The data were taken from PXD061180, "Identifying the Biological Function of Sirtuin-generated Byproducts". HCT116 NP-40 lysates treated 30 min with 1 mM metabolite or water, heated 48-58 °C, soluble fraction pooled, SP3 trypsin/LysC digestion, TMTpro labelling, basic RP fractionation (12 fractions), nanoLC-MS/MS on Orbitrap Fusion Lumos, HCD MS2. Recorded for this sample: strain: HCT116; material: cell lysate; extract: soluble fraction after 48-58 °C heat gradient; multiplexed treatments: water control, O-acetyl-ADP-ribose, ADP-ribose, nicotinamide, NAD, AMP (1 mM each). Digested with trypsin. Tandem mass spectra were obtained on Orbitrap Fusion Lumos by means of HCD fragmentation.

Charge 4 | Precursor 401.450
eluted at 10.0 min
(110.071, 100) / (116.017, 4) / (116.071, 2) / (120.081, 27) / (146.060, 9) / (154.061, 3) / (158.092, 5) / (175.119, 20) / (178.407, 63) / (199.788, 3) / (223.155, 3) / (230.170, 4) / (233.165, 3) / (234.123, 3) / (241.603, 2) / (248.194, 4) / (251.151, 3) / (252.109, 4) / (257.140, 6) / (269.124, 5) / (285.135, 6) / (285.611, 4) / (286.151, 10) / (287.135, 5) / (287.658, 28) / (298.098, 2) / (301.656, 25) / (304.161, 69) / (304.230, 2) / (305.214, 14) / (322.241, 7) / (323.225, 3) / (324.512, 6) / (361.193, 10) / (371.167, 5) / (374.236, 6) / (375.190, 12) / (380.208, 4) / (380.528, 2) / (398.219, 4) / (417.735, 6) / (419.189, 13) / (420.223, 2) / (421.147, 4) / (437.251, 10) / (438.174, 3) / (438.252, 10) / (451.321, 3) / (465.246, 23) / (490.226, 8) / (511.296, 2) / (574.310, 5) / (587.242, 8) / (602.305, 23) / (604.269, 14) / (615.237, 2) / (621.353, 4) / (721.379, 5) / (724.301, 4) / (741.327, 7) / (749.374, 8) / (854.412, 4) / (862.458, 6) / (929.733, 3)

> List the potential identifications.
(tmtpro)-C(cam)HFIHNADER
Probability correct: 99%

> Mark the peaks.
imm H = 110.07, imm F = 120.08, y1-NH3 = 158.09, y1 = 175.12, internal-IH-CO = 223.16, internal-IH = 251.15, internal-HN = 252.11, internal-HF-CO = 257.14, internal-HF = 285.14, y2-H2O = 286.15, y2-NH3 = 287.14, b2(2+) = 301.66, y2 = 304.16, tag ion = 305.21, y6(2+) = 371.17, b3(2+) = 375.19, internal-HFI = 398.22, y3 = 419.19, a1 = 437.25, internal-HNAD = 438.17, b1 = 465.25, y4 = 490.23, a2 = 574.31, y5-NH3 = 587.24, b2 = 602.31, y5 = 604.27, a3 = 721.38, y6-NH3 = 724.30, y6 = 741.33, b3 = 749.37, y7 = 854.41, b4 = 862.46

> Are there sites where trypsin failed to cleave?
None.

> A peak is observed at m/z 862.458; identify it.
m/z 862.458 is identified as b4, representing the first 4 residues (CHFI), charge 1+.

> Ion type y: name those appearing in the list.
y1, y2, y3, y4, y5, y6 and y7.